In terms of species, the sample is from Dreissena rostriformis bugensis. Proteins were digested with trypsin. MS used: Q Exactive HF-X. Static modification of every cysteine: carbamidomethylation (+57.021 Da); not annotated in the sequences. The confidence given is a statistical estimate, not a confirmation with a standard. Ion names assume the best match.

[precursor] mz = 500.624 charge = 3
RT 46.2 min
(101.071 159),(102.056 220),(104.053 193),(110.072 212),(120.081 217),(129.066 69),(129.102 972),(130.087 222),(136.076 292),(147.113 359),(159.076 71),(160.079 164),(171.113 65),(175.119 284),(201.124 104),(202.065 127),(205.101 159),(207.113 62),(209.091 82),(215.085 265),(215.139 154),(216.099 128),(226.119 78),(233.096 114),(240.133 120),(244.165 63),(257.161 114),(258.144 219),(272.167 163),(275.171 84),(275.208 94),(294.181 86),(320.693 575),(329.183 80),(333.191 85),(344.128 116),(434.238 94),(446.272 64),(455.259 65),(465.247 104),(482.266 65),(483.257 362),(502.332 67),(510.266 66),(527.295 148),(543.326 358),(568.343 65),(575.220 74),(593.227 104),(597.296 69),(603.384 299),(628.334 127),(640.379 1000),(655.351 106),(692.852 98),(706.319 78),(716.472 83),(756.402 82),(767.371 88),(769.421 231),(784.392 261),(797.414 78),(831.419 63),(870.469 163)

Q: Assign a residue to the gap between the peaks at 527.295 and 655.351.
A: Measured gap 128.056 versus residue mass 128.059: a match to glutamine (Q).

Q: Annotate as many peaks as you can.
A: 147.113 -> y1, 275.208 -> y2, 502.332 -> y4, 603.384 -> y5, 716.472 -> y6, 527.295 -> b4, 655.351 -> b5, 784.392 -> b6, 129.102 -> y1-18, 130.087 -> y1-17, 510.266 -> b4-17, 767.371 -> b6-17, 101.071 -> a1, 756.402 -> a6, 102.056 -> immonium E

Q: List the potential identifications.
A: QRIEQEITNIKK
ID confidence: 0.99

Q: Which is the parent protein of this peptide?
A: PCI domain-containing protein (DPMN_123545, A0A9D4GXN9, Dreissena polymorpha), residues 205 to 216.